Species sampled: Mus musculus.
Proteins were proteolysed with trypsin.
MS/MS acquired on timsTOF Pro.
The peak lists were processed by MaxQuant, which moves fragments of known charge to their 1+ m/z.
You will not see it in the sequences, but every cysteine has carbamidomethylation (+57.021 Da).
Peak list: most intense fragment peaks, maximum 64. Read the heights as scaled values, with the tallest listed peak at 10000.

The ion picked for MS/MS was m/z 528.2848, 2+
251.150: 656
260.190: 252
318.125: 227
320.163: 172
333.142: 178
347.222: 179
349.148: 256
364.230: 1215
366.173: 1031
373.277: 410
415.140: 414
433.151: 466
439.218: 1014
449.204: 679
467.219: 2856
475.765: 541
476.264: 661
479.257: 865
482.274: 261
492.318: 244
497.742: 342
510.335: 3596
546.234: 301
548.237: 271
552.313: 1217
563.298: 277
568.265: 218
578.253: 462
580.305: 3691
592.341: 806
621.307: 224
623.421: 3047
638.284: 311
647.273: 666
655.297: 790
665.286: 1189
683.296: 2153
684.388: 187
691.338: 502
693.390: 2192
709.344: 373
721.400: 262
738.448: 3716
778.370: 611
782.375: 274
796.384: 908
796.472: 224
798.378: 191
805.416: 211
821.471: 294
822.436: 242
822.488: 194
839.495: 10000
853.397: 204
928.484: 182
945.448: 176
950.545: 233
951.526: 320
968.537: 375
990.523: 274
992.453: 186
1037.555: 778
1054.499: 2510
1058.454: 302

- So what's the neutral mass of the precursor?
  1054.555 Da, which is the difference m/z − 1.00728 multiplied by 2.

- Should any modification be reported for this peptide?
  Negative.

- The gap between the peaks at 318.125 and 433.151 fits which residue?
  The step is 115.026; aspartate (D) has residue mass 115.027 and matches it.

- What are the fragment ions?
  260.190 (y(2)); 373.277 (y(3)); 510.335 (y(4)); 623.421 (y(5)); 738.448 (y(6)); 839.495 (y(7)); 968.537 (y(8)); 318.125 (b(3)); 433.151 (b(4)); 546.234 (b(5)); 683.296 (b(6)); 796.384 (b(7)); 821.471 (y(7)-H2O); 950.545 (y(8)-H2O); 951.526 (y(8)-NH3); 475.765 (y(8)-H2O²⁺); 476.264 (y(8)-NH3²⁺); 415.140 (b(4)-H2O); 665.286 (b(6)-H2O); 333.142 (b(6)-H2O²⁺); 778.370 (b(7)-H2O); 655.297 (a(6)); 251.150 (internal IH); 364.230 (internal IHI); 366.173 (internal DIH); 467.219 (internal TDIH); 479.257 (internal DIHI)

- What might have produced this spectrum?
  {"SETDIHILK": 0.99}

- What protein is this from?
  Epididymal-specific lipocalin-5 (Lcn5, A2AJB7), residues 170 to 178.

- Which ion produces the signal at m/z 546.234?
  The ion observed at m/z 546.234 is b(5). It represents the first 5 residues (SETDI), charge 1+.

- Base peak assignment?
  Ion: y(7). m/z: 839.495. Corresponds to the last 7 residues (TDIHILK), charge 1+.

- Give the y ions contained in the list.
  y2, y3, y4, y5, y6, y7 and y8.